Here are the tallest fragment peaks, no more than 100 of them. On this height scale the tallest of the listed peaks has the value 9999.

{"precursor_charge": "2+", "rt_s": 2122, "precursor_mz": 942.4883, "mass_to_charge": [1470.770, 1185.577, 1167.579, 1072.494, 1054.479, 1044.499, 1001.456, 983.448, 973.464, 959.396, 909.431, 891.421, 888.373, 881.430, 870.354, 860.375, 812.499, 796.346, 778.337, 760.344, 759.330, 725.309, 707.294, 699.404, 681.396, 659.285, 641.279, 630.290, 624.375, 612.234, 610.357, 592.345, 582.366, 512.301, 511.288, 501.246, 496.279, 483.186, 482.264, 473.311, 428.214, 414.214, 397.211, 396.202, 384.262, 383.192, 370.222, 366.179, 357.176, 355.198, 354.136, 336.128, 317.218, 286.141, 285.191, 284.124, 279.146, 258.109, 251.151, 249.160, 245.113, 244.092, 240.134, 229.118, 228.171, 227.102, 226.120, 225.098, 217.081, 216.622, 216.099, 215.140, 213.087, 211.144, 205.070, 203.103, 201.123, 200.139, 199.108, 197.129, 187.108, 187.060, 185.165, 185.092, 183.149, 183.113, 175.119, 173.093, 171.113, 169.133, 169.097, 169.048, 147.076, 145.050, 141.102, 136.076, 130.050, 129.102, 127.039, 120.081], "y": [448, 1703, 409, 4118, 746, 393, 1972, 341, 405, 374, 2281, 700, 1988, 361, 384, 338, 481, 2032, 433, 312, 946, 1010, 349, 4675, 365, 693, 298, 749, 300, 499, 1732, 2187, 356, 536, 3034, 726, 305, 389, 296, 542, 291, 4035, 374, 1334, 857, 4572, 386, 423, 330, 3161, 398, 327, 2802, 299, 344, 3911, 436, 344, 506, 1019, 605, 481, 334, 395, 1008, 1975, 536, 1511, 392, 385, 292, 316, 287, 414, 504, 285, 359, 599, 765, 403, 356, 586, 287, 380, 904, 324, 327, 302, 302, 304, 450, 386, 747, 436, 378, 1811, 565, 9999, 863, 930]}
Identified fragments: 699.404 = y7, 383.192 = internal-PEGV, 1072.494 = b9, 414.214 = b3, 284.124 = internal-PEG, 511.288 = internal-PEGVK, 317.218 = y3, 888.373 = b7, 1001.456 = b8, 136.076 = imm Y, 610.357 = internal-PEGVKV, 1185.577 = b10, 396.202 = b3-H2O, 249.160 = a2, 759.330 = b6, 384.262 = internal-GVKV, 630.290 = b5, 1054.479 = b9-H2O, 501.246 = b4, 473.311 = y5, 1470.770 = y14, 1167.579 = b10-H2O, 973.464 = a8, 1044.499 = a9, 483.186 = internal-HSEE, 870.354 = b7-H2O, 397.211 = internal-IPEG, 681.396 = y7-H2O, 285.191 = internal-GVK, 983.448 = b8-H2O, 860.375 = a7, 171.113 = y2-H2O, 286.141 = internal-EGV
Top candidate: YIHSEEELAIPEGVKVA
Chance of being right: 0.99
PTMs: none
Chemical formula: C85H134N20O28
Theoretical neutral mass: 1882.9676 Da
Mass error: -3.0 ppm
Bond coverage: 10 of 16
Peptide ends: one end was not made by the enzyme
Residues the ladder does not order: Y1-H3, P11-E12, G13-V14, K15-A17

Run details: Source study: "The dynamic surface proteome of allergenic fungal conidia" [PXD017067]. Conditions of this sample: organism: Alternaria alternata; material: resting conidia. Peptides were produced with trypsin as the protease. Instrument for these spectra: Q Exactive.